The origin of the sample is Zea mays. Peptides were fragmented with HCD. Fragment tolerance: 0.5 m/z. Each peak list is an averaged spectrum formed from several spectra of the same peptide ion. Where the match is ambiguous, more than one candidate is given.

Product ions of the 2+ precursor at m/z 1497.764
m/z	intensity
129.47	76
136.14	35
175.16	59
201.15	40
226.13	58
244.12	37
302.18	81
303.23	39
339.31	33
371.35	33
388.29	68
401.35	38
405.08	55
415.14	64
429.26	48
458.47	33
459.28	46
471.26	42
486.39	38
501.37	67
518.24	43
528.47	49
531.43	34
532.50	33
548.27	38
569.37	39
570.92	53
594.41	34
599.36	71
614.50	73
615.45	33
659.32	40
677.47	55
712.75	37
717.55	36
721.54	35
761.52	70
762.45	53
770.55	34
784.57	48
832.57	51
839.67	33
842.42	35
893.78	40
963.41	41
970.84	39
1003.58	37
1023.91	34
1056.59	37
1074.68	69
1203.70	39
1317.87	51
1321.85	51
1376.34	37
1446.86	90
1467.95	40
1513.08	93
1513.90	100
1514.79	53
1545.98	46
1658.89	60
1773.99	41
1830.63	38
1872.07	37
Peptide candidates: {"DDALLAYQIAFDLVENENQAFLLNVR": "99%"}
Modifications: none
Calculated mass: 2993.5135 Da
Bond coverage: 18 of 25
Order taken from the database: D1-A3, Y7-I9, A10-F11, N18-Q19, N24-V25
Explained peaks: y1+ (175.16), y3+ (388.29), y4+ (501.37), y5+ (614.50), y6+ (761.52), y7+ (832.57), y9+ (1074.68), y10+ (1203.70), y11+ (1317.87), y12+ (1446.86), y13+ (1545.98), y14+ (1658.89), y15+ (1773.99), b3+ (302.18), b4+ (415.14), b5+ (528.47), b6+ (599.36), b9+ (1003.58), b10-H2O+ or y9-H2O+ (1056.59), imm(Y) (136.14), y5+ iso1 (615.45)